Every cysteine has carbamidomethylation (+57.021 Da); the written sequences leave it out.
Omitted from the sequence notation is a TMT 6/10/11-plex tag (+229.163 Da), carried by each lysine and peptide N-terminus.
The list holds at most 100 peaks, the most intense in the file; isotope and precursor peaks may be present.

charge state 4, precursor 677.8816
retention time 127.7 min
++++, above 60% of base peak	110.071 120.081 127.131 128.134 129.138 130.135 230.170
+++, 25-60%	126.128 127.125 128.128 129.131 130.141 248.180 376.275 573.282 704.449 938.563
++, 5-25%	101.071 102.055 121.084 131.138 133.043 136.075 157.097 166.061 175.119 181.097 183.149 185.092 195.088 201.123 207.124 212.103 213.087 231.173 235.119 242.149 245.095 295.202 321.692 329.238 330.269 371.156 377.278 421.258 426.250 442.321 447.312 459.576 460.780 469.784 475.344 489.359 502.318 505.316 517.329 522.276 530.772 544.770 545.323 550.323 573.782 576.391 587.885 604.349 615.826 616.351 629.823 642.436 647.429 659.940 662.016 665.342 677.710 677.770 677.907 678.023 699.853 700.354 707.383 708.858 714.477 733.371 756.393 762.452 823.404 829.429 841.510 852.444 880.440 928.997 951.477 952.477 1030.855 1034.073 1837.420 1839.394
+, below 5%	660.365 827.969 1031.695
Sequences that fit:
1. YEPNFAHGLASLQIPHGATVK (confidence 0.90)
Formula: C119[13C]8H196N30[15N]2O33; Calculated monoisotopic mass: 2707.4852 Da; Intensity explained: 76%; Backbone bonds with an ion: 17 of 20; Protein: Phagosome assembly factor 1 (Phaf1, Q922R1); Protein positions: 149-169; Protein's organism: Mus musculus; Neutral mass: 2707.497 Da; Order not shown by the fragments: Y1-E2, P3-N4, L12-Q13
Labelled peaks: immonium Q (101.071), immonium E (102.055), immonium H (110.071), immonium F (120.081), immonium F 13C (121.084), reporter (126.128), reporter (127.125), reporter (127.131), reporter (128.128), reporter (128.134), reporter (129.131), reporter (129.138), reporter (130.135), reporter (130.141), reporter (131.138), immonium Y (136.075), internal-HG (195.088), internal-SL (201.123), internal-PH-CO (207.124), internal-PN (212.103), whole tag (230.170), whole tag 13C (231.173), internal-PH (235.119), internal-LQ (242.149), y1 (376.275), y1 13C (377.278), y6^2+ (421.258), y7-H2O^2+ (460.780), y7^2+ (469.784), y2 (475.344), b2 (522.276), b7^2+ (544.770), b8^2+ (573.282), b8^2+ 13C (573.782), y3 (576.391), b9^2+ (629.823), y4 (647.429), b10^2+ (665.342), b11-H2O^2+ (699.853), b11-H2O^2+ 13C (700.354), y5 (704.449), b11^2+ (708.858), b4 (733.371), b12-H2O^2+ (756.393), b13^2+ (829.429), y6 (841.510), a5 (852.444), b5 (880.440), y7 (938.563), b6 (951.477), b6 13C (952.477)

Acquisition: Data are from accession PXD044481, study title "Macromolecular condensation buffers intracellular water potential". The biological source of the sample is Mus musculus. Sample details: material: primary lung fibroblasts; tmt channels: control, hypoosmotic, hyperosmotic, low temperature, high temperature (duplicates) mixed in one run. Digestion enzyme: trypsin. Acquisition details: instrument Q Exactive, fragmentation HCD.